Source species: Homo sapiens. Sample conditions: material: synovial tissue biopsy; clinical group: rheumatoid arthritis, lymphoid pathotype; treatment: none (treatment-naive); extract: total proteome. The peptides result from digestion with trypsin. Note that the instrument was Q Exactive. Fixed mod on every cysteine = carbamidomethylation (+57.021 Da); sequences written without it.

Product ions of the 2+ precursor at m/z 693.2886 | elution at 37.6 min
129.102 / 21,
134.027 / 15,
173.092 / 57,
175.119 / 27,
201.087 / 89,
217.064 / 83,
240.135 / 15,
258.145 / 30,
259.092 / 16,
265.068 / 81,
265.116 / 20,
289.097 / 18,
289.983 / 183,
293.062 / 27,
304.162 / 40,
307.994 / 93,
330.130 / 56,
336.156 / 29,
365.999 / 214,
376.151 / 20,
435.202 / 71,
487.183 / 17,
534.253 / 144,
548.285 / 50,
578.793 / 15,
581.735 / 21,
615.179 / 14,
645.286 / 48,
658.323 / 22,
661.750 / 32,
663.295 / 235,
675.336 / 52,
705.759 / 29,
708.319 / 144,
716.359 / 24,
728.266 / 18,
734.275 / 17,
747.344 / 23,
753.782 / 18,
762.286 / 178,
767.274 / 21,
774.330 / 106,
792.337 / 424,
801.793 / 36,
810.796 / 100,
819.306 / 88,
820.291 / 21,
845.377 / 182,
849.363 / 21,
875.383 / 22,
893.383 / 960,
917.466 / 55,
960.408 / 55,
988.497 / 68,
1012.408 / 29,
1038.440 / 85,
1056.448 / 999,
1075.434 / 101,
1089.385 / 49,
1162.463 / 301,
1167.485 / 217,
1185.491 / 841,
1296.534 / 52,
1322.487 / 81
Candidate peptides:
1. AEEYTEETEER, secure
Molecular formula: C56H84N14O27
Precursor error: -0.3 ppm
Explained intensity: 61%
Bonds covered: 8 of 10
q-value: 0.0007
Source protein: Thyroid hormone receptor-associated protein 3 (THRAP3, Q9Y2W1)
Residues: 792-802
Organism: Homo sapiens
Observed mass: 1384.563 Da
Residues the ladder does not order: A1-E2, T8-E9
Annotation:
a2: 173.092
y1: 175.119
b2: 201.087
EE internal: 259.092
YT internal: 265.116
y2: 304.162
b3: 330.130
y4: 534.253
y5-H2O: 645.286
y5: 663.295
y6-H2O: 774.330
y6: 792.337
y7-H2O: 875.383
y7: 893.383
y8-H2O: 1038.440
y8: 1056.448
y9-H2O: 1167.485
y9: 1185.491
y10-H2O: 1296.534